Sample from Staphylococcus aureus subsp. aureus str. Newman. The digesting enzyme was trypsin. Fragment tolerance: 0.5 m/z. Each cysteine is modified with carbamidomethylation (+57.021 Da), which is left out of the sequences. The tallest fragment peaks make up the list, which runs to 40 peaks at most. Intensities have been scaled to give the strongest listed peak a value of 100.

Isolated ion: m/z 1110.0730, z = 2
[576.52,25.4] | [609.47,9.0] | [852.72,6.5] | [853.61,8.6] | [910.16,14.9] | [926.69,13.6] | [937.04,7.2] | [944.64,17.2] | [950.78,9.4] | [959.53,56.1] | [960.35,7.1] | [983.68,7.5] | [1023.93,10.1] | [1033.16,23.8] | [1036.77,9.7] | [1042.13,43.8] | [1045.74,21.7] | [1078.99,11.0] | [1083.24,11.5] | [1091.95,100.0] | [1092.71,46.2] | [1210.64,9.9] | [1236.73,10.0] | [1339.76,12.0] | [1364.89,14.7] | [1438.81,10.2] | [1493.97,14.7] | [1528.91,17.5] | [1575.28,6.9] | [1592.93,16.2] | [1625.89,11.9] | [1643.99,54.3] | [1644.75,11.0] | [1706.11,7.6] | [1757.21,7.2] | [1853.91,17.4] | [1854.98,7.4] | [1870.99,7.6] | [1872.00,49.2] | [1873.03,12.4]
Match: EGDVLLVENTR(+10.01)YEDLDGK(+8.01)K(+8.01), 99%
Mods: a heavy SILAC label on R11, a heavy SILAC label on K18 and a heavy SILAC label on K19 | Elemental formula: C76[13C]18H153N17[15N]8O35 | Calculated mass: 2218.1328 Da | Residues the ladder does not order: G2-D3, N9-R11, Y12-E13, L15-D16, G17-K18
What each peak is:
y5 576.52
y8 983.68
y11 1364.89
y12 1493.97
y13 1592.93
y14 1706.11
y14 2+ 853.61
y15 2+ 910.16
y16 2+ 959.53
y18 2+ 1045.74
b11 1236.73
b13 1528.91
b14 1643.99
b16 1872.00
b18 2+ 1033.16
y16-H2O 2+ 950.78
y18-H2O 2+ 1036.77
b6-H2O 609.47
b14-H2O 1625.89
b16-H2O 1853.91
b16 13C 1873.03